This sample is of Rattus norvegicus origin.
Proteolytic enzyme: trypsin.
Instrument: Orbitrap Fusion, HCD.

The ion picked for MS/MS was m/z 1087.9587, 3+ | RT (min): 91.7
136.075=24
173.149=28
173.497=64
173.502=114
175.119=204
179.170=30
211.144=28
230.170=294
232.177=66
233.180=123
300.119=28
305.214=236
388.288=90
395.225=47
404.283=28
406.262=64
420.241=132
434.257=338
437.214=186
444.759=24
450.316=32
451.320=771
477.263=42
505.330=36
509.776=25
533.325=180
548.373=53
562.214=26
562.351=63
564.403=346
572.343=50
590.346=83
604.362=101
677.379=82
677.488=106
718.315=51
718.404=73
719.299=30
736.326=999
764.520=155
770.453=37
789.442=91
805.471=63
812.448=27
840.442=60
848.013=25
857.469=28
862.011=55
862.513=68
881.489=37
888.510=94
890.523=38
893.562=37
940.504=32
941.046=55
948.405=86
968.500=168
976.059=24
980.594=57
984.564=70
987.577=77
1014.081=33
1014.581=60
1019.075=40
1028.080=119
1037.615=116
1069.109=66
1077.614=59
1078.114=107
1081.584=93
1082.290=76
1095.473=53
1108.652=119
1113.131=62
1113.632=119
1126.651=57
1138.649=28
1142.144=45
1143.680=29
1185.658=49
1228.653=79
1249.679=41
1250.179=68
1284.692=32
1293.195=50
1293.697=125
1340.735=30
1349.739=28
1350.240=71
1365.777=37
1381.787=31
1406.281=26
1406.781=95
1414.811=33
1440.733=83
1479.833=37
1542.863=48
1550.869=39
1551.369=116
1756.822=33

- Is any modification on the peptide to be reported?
  Yes. Mods: a TMTpro tag on the N-terminus and a TMTpro tag on K27.

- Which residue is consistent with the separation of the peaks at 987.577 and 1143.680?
  Gap of 156.103 observed, consistent with residue mass 156.101 for arginine (R).

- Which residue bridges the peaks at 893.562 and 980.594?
  A gap of 87.032 fits serine (S), residue mass 87.032.

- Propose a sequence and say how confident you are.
  [TMTpro]-EVANAVVRPLGQALGTSSVAGSESLLK[TMTpro]
Reliability: 0.99

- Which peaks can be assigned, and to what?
  * 211.14 = int(PL)
* 305.21 = cleaved tag
* 406.26 = a1
* 434.26 = b1
* 451.32 = y1
* 505.33 = a2
* 533.33 = b2
* 564.40 = y2
* 572.34 = b8++
* 604.36 = b3
* 677.49 = y3
* 718.40 = b4
* 764.52 = y4
* 789.44 = b5
* 805.47 = b13++
* 862.01 = b14++
* 862.51 = b14++ isotope
* 888.51 = b6
* 890.52 = b15++
* 893.56 = y5
* 941.05 = b16++
* 976.06 = b17-NH3++
* 980.59 = y6
* 984.56 = b17++
* 987.58 = b7
* 1019.08 = b18-H2O++
* 1028.08 = b18++
* 1037.62 = y7
* 1069.11 = b19-NH3++
* 1077.61 = b19++
* 1078.11 = b19++ isotope
* 1082.29 = prec-NH3+++
* 1108.65 = y8
* 1113.13 = b20++
* 1113.63 = b20++ isotope
* 1126.65 = b8-NH3
* 1143.68 = b8
* 1249.68 = b23++
* 1250.18 = b23++ isotope
* 1284.69 = b24-NH3++
* 1293.20 = b24++
* 1293.70 = b24++ isotope
* 1340.74 = b25-H2O++
* 1349.74 = b25++
* 1350.24 = b25++ isotope
* 1381.79 = y11
* 1406.28 = b26++
* 1414.81 = y26++